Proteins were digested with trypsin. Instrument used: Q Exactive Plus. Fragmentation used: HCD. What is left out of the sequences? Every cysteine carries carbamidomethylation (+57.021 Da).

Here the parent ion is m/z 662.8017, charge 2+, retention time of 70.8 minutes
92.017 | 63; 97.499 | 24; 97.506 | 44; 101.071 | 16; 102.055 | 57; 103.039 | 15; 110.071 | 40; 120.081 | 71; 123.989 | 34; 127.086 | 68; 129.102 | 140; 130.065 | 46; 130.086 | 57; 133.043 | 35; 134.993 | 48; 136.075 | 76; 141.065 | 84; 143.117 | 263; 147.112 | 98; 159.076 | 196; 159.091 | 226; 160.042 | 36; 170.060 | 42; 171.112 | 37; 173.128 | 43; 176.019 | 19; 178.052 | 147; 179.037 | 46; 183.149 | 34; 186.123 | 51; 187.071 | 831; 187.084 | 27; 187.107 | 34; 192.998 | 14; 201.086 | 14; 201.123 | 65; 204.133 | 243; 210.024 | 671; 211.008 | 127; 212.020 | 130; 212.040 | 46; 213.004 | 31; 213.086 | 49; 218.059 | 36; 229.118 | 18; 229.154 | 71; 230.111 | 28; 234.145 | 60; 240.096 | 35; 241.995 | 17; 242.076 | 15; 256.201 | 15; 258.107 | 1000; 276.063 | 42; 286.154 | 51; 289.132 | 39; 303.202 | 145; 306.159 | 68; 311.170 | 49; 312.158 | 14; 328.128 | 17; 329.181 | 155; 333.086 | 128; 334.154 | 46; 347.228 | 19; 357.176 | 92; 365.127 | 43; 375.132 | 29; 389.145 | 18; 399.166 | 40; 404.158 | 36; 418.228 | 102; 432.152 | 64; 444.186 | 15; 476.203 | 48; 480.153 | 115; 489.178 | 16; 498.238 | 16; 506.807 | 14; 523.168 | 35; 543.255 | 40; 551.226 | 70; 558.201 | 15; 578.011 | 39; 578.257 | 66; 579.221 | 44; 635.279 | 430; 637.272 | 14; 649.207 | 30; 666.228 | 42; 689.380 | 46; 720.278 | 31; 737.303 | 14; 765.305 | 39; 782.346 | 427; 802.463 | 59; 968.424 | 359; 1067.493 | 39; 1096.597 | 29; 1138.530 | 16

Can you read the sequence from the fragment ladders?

Precursor m/z = 662.8017, charge = 2+, neutral mass = 1323.589 Da.

y series from the C-terminal end, starting value H2O + H+ (19.018):
y1 147.112: +128.094 = K
y2 204.133: +57.021 = G
y3 303.202: +99.069 = V
y4 418.228: +115.026 = D
y5 578.257: +160.029 = C(+57.02)
y6 635.279: +57.022 = G
y7 782.346: +147.067 = F
y8 968.424: +186.078 = W
y9 1067.493: +99.069 = V
y10 1138.530: +71.037 = A
Between the last y ion and the whole peptide (MH+): 186.07 = a mass that would fit W, or A + D, or E + G

Reading from the N-terminal end, the b series starts at a proton (1.007):
b? 187.071: +186.064 = a mass that would fit W, or A + D, or E + G
b? 258.107: +71.036 = A
b? 357.176: +99.069 = V
b? 543.255: +186.079 = W

Together the steps give <186.064>AVWFGCDVGK, with each open stretch written as its mass.

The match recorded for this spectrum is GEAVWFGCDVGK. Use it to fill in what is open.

Gap 186.064 -> GE (186.064)
The peptide's calculated mass is 1323.592 Da.

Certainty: 0.99
Peaks accounted for: 102.06 [Imm-E]; 120.08 [Imm-F]; 129.10 [y1-H2O]; 130.09 [y1-NH3]; 133.04 [Imm-C(cam)]; 143.12 [internal AV-CO]; 147.11 [y1]; 159.08 [a2]; 159.09 [Imm-W]; 171.11 [internal AV]; 186.12 [y2-H2O]; 187.07 [b2]; 187.11 [y2-NH3]; 201.09 [internal EA]; 204.13 [y2]; 218.06 [internal GC]; 230.11 [a3]; 240.10 [b3-H2O]; 258.11 [b3]; 276.06 [internal CD]; 286.15 [internal VW]; 303.20 [y3]; 306.16 [internal WF-CO]; 329.18 [a4]; 333.09 [internal GCD]; 334.15 [internal WF]; 357.18 [b4]; 365.13 [internal FGC]; 375.13 [internal CDV]; 418.23 [y4]; 432.15 [internal GCDV]; 476.20 [y8-NH3²⁺]; 480.15 [internal FGCD]; 543.26 [b5]; 578.26 [y5]; 635.28 [y6]; 782.35 [y7]; 968.42 [y8]; 1067.49 [y9]; 1138.53 [y10]